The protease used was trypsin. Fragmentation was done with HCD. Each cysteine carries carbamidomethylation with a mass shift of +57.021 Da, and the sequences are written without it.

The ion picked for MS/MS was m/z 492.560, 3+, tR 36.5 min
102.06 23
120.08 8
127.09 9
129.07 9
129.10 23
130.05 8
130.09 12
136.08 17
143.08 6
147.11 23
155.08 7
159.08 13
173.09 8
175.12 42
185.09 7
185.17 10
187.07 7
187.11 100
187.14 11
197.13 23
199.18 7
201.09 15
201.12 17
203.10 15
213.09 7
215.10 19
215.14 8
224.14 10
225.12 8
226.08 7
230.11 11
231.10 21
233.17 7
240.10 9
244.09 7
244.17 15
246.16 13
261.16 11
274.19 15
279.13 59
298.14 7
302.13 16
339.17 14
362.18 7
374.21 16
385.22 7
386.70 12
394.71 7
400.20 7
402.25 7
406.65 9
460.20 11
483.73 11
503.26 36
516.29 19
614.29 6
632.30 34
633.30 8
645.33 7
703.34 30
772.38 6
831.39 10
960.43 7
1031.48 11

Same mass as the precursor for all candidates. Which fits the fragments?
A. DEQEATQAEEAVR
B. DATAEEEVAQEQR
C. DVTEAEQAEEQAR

Answer: C
Matched b and y fragment ions: 2 for A, 2 for B and 10 for C.

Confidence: 0.99
Ions assigned: immonium E (102.06) | y1 (175.12) | a2 (187.11) | b2 (215.10) | y2 (246.16) | b3-H2O (298.14) | internal-TEA (302.13) | y3 (374.21) | y4 (503.26) | y5-H2O (614.29) | y5 (632.30) | y6 (703.34) | y7 (831.39) | y8 (960.43) | y9 (1031.48)